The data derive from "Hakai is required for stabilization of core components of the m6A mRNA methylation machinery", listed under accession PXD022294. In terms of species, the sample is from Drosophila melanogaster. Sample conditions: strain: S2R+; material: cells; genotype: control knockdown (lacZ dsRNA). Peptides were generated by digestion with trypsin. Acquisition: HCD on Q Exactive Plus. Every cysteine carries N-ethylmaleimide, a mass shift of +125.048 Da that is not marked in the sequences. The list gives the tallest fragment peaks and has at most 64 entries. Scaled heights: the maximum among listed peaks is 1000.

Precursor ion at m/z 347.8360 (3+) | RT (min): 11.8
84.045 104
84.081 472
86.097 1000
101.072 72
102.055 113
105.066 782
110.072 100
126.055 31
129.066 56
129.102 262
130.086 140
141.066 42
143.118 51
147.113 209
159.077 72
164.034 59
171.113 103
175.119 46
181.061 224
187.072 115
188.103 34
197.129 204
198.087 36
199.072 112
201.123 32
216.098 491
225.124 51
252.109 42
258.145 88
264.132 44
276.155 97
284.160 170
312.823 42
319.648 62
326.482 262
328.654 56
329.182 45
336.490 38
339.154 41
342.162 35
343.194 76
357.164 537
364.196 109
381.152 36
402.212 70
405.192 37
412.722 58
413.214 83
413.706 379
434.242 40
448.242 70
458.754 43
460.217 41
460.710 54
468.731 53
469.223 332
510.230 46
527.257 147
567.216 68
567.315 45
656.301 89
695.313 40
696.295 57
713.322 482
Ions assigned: y(1) at 147.113 | y(2) at 276.155 | y(3) at 413.214 | y(4) at 527.257 | y(4)²⁺ at 264.132 | y(5) at 656.301 | y(5)²⁺ at 328.654 | y(6) at 713.322 | y(6)²⁺ at 357.164 | y(7)²⁺ at 413.706 | b(2) at 216.098 | b(3) at 329.182 | y(1)-H2O at 129.102 | y(1)-NH3 at 130.086 | y(2)-H2O at 258.145 | y(4)-NH3 at 510.230 | y(5)-H2O²⁺ at 319.648 | y(6)-H2O at 695.313 | y(6)-NH3 at 696.295 | y(7)-NH3²⁺ at 405.192 | y(8)-H2O²⁺ at 468.731 | y(8)-NH3²⁺ at 469.223 | b(2)-H2O at 198.087 | b(2)-NH3 at 199.072 | a(2) at 188.103 | p-NH3³⁺ at 342.162 | internal-LG-CO at 143.118 | internal-GE-CO at 159.077 | internal-LG at 171.113 | internal-GE at 187.072 | internal-NH at 252.109 | internal-ENH at 381.152 | E-H2O immonium at 84.045 | K-NH3 immonium at 84.081 | L/I immonium at 86.097 | Q immonium at 101.072 | E immonium at 102.055 | H immonium at 110.072
Proposed peptides:
1. SQLGENHEK: near certain
Modified residues: none
Mass error: -2.4 ppm
Bond coverage: 7 of 8
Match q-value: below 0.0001
Protein match: Protein clueless (clu, A1ZAB5)
Observed mass: 1040.486 Da